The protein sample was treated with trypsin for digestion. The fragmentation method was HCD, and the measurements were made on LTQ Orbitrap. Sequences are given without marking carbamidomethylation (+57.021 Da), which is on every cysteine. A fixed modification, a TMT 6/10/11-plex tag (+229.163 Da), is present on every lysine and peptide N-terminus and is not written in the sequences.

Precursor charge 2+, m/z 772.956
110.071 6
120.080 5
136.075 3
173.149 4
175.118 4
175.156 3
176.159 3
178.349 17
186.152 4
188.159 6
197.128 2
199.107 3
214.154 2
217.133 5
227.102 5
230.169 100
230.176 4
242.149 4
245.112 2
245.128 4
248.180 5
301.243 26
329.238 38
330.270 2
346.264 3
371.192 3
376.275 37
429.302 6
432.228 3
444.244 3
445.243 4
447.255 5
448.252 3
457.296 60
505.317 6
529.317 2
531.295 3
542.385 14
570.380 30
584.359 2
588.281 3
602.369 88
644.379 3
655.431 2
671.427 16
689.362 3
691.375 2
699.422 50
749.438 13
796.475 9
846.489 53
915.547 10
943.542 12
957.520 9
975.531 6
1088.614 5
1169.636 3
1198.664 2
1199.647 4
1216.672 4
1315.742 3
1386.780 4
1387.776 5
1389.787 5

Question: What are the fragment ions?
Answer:
230.169 tag ion
602.369 y3
457.296 b2
846.489 y5
699.422 b4
329.238 b1
376.275 y1
570.380 b3
301.243 a1
671.427 a4
542.385 a3
749.438 y4
943.542 b6
915.547 a6
957.520 y6-H2O
796.475 b5
975.531 y6
429.302 a2
505.317 y2
227.102 EP internal
217.133 PF-CO internal
1088.614 y7
120.080 Imm-F
242.149 QL internal
245.128 PF internal
1199.647 y8-NH3
1216.672 y8
1169.636 b8
199.107 EP-CO internal
371.192 QLE internal
584.359 y3-H2O
214.154 QL-CO internal
1198.664 y8-H2O

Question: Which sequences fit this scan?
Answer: VQLEPFPEK
Est. probability: 0.99
Runners-up: n/a

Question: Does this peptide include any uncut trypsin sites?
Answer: No site was missed.

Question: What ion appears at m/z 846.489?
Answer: The peak at m/z 846.489 comes from y5, that is, the last 5 residues (PFPEK), charge 1+.

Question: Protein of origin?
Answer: Deoxyguanosine kinase, mitochondrial (DGUOK, Q16854, Homo sapiens), residues 121 to 129.